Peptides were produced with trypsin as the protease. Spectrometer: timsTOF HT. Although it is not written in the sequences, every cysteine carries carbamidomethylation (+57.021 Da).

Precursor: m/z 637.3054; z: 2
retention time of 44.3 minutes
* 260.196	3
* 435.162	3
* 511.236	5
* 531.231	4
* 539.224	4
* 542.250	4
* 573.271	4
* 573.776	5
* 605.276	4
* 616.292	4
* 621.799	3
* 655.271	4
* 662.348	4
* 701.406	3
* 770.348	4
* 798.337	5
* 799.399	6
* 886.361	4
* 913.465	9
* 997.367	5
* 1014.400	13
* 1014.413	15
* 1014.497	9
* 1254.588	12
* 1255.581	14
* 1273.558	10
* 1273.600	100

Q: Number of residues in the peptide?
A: 11 residues long.

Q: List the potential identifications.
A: GAMTNHWTDIK, probability 0.99

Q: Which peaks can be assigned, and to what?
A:
260.196 → y2 +IK
662.348 → y5 +WTD
799.399 → y6 +H
913.465 → y7 +N
1014.497 → y8 +T
573.271 → y9++ +M
798.337 → b7
1014.413 → b9 +TD
997.367 → b9-NH3
1273.600 → precursor
573.776 → y9++ iso1